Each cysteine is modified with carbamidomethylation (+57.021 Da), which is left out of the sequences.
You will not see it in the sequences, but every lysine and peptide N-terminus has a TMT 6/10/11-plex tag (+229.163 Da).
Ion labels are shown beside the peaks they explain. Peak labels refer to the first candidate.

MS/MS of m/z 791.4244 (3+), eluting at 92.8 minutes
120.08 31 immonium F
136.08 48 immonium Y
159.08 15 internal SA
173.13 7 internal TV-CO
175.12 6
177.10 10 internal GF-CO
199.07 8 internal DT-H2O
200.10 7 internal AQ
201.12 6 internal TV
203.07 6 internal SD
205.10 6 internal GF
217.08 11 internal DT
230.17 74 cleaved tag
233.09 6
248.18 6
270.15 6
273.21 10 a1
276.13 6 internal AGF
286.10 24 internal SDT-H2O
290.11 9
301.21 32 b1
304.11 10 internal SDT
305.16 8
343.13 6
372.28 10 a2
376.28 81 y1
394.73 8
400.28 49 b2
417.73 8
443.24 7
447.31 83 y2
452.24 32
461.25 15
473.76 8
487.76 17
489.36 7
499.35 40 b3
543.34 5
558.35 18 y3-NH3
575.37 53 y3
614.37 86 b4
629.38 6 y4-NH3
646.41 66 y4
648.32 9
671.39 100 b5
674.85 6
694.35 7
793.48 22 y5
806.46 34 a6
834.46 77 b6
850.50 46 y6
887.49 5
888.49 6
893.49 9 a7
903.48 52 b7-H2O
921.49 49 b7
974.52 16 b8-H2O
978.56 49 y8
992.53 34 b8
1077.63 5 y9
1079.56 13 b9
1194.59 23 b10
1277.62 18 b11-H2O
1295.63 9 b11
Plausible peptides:
1. AVVN[Deamidated]GYSASDTVGAGFAQAK, probability 0.99
Chemical formula: C99[13C]8H168N24[15N]2O34
Calculated mass: 2371.2425 Da
Precursor mass error: +3.7 ppm
Explained intensity: 88%
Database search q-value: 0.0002
Taxon: Mus musculus
Neutral mass: 2371.251 Da

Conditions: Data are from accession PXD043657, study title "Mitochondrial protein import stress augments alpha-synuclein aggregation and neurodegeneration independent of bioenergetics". Organism(s): Mus musculus. The sample: material: spinal cord, Triton X-100 insoluble fraction; extract: 0.5% Triton X-100 insoluble fraction. The digestion used trypsin. Mass spectrometer used: Orbitrap Fusion Lumos.